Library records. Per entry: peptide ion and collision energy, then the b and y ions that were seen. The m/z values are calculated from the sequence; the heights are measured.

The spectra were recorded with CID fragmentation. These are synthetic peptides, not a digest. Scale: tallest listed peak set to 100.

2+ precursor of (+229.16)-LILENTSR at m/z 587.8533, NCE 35
175.119 8 y1
262.151 5 y2
343.254 70 b1
363.199 4 y3
416.730 1 y7^2
456.338 64 b2
477.242 65 y4
569.422 47 b3
606.284 18 y5
698.465 100 b4
719.368 62 y6
812.508 37 b5
832.452 97 y7
913.556 24 b6
1000.588 24 b7

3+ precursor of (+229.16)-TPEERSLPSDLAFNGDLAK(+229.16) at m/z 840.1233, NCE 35
331.218 10 b1
376.276 17 y1
421.732 4 b5^2
447.313 14 y2
465.248 3 b6^2
521.790 3 b7^2
557.313 15 b3
560.397 66 y3
570.317 3 b8^2
613.833 2 b9^2
671.346 100 b10^2
675.424 6 y4
686.356 5 b4
690.372 1 y11^2
727.888 10 b11^2
732.445 14 y5
738.898 3 y12^2
763.407 19 b12^2
846.488 8 y6
893.962 17 b14^2
917.007 5 y15^2
922.473 6 b15^2
979.987 73 b16^2
981.528 38 y16^2
993.557 11 y7
1036.529 11 b17^2
1042.573 4 b7
1046.050 2 y17^2
1064.594 7 y8
1072.047 12 b18^2
1094.576 36 y18^2
1177.678 38 y9
1341.685 4 b10
1476.790 3 y12
1525.806 3 b12

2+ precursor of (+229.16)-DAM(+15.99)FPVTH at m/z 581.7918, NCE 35
257.124 52 y2
345.197 14 b1
356.193 5 y3
416.234 4 b2
453.246 43 y4
563.270 34 b3
600.314 5 y5
710.338 78 b4
747.349 1 y6
807.391 3 b5
818.387 9 y7
906.459 99 b6
1007.507 100 b7

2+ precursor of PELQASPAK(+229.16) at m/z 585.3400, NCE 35
227.103 17 b2
340.187 16 b3
376.276 11 y1
415.750 1 y6^2
447.313 4 y2
468.245 15 b4
472.292 9 y7^2
536.814 3 y8^2
539.282 17 b5
544.366 100 y3
626.314 21 b6
631.398 48 y4
702.435 28 y5
794.404 1 b8
830.493 7 y6
943.577 3 y7